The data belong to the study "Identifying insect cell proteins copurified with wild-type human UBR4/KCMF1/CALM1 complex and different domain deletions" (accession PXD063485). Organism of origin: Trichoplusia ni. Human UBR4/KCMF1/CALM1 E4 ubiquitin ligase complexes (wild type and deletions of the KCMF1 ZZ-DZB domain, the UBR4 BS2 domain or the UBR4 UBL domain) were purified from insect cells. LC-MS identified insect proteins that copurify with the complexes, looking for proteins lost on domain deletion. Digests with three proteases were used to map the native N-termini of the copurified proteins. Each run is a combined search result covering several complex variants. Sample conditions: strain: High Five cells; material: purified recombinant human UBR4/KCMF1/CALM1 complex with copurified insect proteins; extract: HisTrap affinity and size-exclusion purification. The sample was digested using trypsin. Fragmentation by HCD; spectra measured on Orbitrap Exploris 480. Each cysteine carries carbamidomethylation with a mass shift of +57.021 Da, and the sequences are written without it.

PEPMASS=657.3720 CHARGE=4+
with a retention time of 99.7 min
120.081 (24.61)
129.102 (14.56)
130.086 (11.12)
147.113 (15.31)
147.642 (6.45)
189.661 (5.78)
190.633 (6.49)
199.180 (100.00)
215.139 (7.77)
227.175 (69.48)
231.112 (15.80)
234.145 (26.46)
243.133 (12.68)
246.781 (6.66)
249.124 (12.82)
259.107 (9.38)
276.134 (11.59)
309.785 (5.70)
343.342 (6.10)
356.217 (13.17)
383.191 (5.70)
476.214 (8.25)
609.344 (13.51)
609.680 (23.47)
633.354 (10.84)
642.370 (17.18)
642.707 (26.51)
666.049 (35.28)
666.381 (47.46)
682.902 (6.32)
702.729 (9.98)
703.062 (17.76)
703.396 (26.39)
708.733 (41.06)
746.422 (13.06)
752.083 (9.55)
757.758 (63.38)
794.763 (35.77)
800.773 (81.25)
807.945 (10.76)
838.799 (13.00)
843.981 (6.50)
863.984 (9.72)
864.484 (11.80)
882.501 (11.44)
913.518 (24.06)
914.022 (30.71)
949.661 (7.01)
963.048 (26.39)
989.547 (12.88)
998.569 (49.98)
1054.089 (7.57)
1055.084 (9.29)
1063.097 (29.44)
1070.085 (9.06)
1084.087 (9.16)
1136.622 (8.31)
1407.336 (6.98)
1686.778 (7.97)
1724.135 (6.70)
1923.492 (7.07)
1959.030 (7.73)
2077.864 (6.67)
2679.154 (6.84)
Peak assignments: imm F at 120.08, y1-H2O at 129.10, y1-NH3 at 130.09, y1 at 147.11, a2 at 199.18, int. LE-CO at 215.14, b2 at 227.18, y2 at 234.15, int. LE at 243.13, int. FQ at 276.13, b3 at 356.22, int. EFQA at 476.21, y19+++ at 609.34, y19+++ isotope at 609.68, y7 at 633.35, y20+++ at 642.37, y20+++ isotope at 642.71, y21+++ at 666.05, y21+++ isotope at 666.38, y22+++ at 708.73, y23+++ at 757.76, y24+++ at 800.77, y18++ at 863.98, y18++ isotope at 864.48, b8-H2O at 882.50, y19++ at 913.52, y19++ isotope at 914.02, y20++ at 963.05, y21++ at 998.57, y22-NH3++ at 1054.09
First choice: LLEFQAVVLAAGRGSRLPDVGGSVSK - 0.90
Modified residues: none
Formula: C116H196N34O35
Intensity explained: 70%
Bonds covered: 10 of 25
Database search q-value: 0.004
Neutral mass: 2625.459 Da
Order taken from the database: L9-D19, V20-V24